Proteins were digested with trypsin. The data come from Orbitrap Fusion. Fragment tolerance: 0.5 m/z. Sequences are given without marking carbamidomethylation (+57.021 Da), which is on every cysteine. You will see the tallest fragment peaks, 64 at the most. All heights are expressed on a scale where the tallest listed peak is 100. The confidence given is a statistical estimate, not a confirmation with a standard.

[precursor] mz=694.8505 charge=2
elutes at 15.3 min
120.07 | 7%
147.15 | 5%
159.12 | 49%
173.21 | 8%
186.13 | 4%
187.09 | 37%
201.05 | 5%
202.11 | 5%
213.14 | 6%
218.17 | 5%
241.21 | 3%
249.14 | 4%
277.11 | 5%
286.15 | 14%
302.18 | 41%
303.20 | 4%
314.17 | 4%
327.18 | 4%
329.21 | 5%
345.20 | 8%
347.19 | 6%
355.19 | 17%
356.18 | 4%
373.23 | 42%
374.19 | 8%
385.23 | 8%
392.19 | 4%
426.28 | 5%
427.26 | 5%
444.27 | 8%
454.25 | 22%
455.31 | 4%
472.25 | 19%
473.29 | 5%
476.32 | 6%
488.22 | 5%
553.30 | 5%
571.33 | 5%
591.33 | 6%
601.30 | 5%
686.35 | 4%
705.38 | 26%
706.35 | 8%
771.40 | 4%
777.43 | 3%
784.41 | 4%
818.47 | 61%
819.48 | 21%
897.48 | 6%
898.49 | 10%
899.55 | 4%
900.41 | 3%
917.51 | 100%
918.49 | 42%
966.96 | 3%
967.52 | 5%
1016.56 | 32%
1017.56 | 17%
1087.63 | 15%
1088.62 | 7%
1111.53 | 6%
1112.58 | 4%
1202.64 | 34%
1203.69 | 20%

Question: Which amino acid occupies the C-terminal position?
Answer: Lysine [K].

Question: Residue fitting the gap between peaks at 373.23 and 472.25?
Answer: The gap comes to 99.02. The residue that fits is valine (V), residue mass 99.07.

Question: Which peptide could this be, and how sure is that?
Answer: SVDAVVINDEEAK (prob. 0.99)

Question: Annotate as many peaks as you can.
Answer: 917.51: y8, 818.47: y7, 159.12: a2, 373.23: b4, 918.49: y8 13C, 302.18: b3, 187.09: b2, 1202.64: y11, 1016.56: y9, 705.38: y6, 454.25: b5-H2O, 819.48: y7 13C, 1203.69: y11 13C, 472.25: b5, 355.19: b4-H2O, 1017.56: y9 13C, 1087.63: y10, 444.27: a5, 345.20: a4, 706.35: y6 13C, 374.19: b4 13C, 1088.62: y10 13C, 347.19: y3, 476.32: y4, 591.33: y5, 147.15: y1, 571.33: b6, 329.21: y3-H2O, 218.17: y2, 553.30: b6-H2O, 473.29: b5 13C

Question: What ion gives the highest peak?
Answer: The peak at m/z 917.51 comes from y8, that is, the last 8 residues (VINDEEAK), charge 1+.

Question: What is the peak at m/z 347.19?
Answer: m/z 347.19 is due to y3, that is, the last 3 residues (EAK), charge 1+.